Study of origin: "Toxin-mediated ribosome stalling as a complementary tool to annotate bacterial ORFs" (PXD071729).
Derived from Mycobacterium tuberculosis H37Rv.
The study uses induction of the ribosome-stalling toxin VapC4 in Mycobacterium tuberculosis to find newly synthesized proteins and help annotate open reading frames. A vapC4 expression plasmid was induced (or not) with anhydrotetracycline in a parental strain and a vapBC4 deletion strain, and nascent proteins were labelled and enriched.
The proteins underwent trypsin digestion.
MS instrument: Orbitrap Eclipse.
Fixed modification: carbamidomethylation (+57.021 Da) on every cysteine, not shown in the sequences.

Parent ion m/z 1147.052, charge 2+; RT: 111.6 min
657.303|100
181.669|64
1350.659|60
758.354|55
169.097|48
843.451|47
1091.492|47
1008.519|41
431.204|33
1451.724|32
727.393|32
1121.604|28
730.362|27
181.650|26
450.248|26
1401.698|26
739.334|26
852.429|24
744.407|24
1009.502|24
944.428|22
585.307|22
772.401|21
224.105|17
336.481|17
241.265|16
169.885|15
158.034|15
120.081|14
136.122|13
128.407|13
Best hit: VSTFSAADNPVIFWTPEHGAF [0.90]
Mods: none; Molecular formula: C108H149N25O31; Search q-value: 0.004; Cleavage: one end was not made by the enzyme; Residues whose order the peaks leave open: V1-I12, P16-E17, H18-F21
Peak identities: 120.081 imm. F | 169.097 b2-H2O | 431.204 y4 | 657.303 y6 | 744.407 int. PVIFWT | 758.354 y7 | 944.428 y8 | 1091.492 y9